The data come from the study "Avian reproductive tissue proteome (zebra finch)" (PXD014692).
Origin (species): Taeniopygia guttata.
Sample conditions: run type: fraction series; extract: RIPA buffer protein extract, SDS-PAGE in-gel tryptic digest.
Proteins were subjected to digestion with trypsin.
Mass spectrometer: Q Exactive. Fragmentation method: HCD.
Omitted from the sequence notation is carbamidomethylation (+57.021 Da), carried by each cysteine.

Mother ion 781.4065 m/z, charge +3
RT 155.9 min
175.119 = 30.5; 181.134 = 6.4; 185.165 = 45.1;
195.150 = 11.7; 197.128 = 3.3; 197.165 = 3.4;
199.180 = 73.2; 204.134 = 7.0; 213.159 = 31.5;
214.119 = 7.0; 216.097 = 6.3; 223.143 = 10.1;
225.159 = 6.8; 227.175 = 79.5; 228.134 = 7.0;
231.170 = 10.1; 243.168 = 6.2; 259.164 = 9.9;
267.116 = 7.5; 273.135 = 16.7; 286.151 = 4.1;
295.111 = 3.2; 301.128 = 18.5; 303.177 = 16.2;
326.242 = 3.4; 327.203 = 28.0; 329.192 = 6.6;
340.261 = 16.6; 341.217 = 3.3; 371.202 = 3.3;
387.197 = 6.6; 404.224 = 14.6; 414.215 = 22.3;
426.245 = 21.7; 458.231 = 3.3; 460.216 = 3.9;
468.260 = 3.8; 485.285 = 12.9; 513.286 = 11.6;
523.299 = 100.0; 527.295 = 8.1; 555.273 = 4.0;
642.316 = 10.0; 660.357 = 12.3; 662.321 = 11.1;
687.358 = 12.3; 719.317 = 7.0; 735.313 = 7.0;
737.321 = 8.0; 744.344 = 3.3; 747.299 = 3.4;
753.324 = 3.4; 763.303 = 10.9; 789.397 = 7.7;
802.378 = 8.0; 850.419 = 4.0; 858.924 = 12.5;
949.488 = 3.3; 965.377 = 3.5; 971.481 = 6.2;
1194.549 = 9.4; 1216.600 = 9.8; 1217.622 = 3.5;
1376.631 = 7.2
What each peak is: 175.119 (y1), 185.165 (a2), 195.150 (b2-18), 199.180 (int(II-28)), 213.159 (b2), 214.119 (int(VN)), 227.175 (int(II)), 228.134 (int(VQ)), 273.135 (int(NW-28)), 301.128 (int(NW)), 326.242 (int(IIV)), 327.203 (b3), 329.192 (y3), 341.217 (int(IVQ)), 414.215 (int(NWI)), 426.245 (y4), 485.285 (a4), 513.286 (b4), 523.299 (y5), 527.295 (int(NWII)), 660.357 (y6), 744.344 (y13-17^2+), 789.397 (y7), 802.378 (y14^2+), 850.419 (y15-17^2+), 858.924 (y15^2+), 1216.600 (y11), 1376.631 (y12)
Candidates:
1. LVNWIIVQCGEQIEHPPPGR, 99%
Formula: C105H164N30O29S
Calculated monoisotopic mass: 2341.2001 Da
Bonds covered: 13 of 19
Neutral mass: 2341.198 Da
Residues the ladder does not order: L1-V2, V7-Q8, G10-I13, P18-G19